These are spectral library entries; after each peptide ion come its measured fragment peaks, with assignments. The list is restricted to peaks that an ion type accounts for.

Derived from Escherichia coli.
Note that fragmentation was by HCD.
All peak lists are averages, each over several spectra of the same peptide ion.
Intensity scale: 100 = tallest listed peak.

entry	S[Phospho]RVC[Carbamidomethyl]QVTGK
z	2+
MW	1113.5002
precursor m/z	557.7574
84.045, 4.5 "imm. Q-NH3" | 84.081, 11.3 "imm. K-NH3" | 101.071, 2.2 "imm. Q" | 101.108, 1.2 "imm. K" | 129.102, 18.4 "y1-H2O" | 130.086, 7.2 "y1-NH3" |
133.043, 1.2 "imm. C(cam)" | 147.113, 13.0 "y1" | 186.124, 5.7 "y2-H2O" | 187.107, 1.9 "y2-NH3" | 204.134, 19.3 "y2" | 226.130, 1.3 "b2-H3PO4" |
287.171, 1.3 "y3-H2O" | 305.181, 13.7 "y3" | 307.147, 1.9 "b5-H3PO4++" | 404.250, 1.9 "y4" | 407.204, 3.8 "b7-H3PO4++" | 474.258, 4.2 "y8++" |
485.228, 2.7 "b4-H3PO4" | 508.768, 100.0 "parent-H3PO4++" | 613.287, 8.8 "b5-H3PO4" | 711.261, 2.1 "b5" | 712.355, 10.9 "b6-H3PO4" | 791.408, 1.6 "y7" |
813.402, 8.7 "b7-H3PO4" | 870.423, 5.7 "b8-H3PO4"
Match probability: 99%

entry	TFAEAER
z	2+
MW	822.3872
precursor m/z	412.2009
102.055, 5.7 "imm. E" | 112.087, 8.7 "imm. R-NH3" | 120.081, 40.6 "imm. F" | 158.092, 13.5 "y1-NH3" | 175.119, 52.5 "y1" | 221.129, 100.0 "a2" |
249.124, 9.8 "b2" | 287.135, 6.8 "y2-NH3" | 288.146, 54.3 "y5++" | 358.173, 8.4 "y3-NH3" | 375.199, 19.9 "y3" | 486.231, 4.1 "y4-H2O" |
504.241, 19.7 "y4" | 575.279, 84.0 "y5" | 722.352, 13.0 "y6"
Match probability: 99%

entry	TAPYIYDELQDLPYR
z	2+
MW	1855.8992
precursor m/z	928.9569
136.076, 66.5 "imm. Y" | 145.097, 15.3 "a2" | 173.092, 17.6 "b2" | 175.119, 80.9 "y1" | 242.150, 35.2 "a3" | 270.146, 14.0 "b3" |
435.237, 81.4 "y3" | 548.322, 48.2 "y4" | 652.305, 16.6 "internal-PYIYD" | 663.342, 20.5 "y5" | 791.412, 29.0 "y6" | 842.903, 14.0 "y13++" |
904.477, 23.0 "y7" | 920.460, 21.7 "parent-NH3++" | 1033.530, 28.2 "y8" | 1034.516, 17.4 "y8 13C" | 1148.562, 45.2 "y9" | 1311.626, 100.0 "y10" |
1424.698, 46.2 "y11"
Match probability: 99%

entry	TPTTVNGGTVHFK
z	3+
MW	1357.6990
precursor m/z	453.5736
110.072, 100.0 "imm. H" | 120.081, 30.9 "imm. F" | 129.102, 67.6 "y1-H2O" | 130.086, 48.2 "y1-NH3" | 147.113, 34.4 "y1" | 276.168, 12.9 "y2-H2O" |
294.181, 36.8 "y2" | 338.182, 9.8 "internal-TVH" | 431.240, 50.5 "y3" | 530.309, 16.1 "y4" | 631.356, 10.8 "y5" | 688.377, 13.5 "y6" |
745.399, 37.4 "y7" | 842.417, 19.3 "y8-NH3" | 859.442, 42.1 "y8" | 941.484, 9.2 "y9-NH3" | 958.510, 12.2 "y9"
Match probability: 98%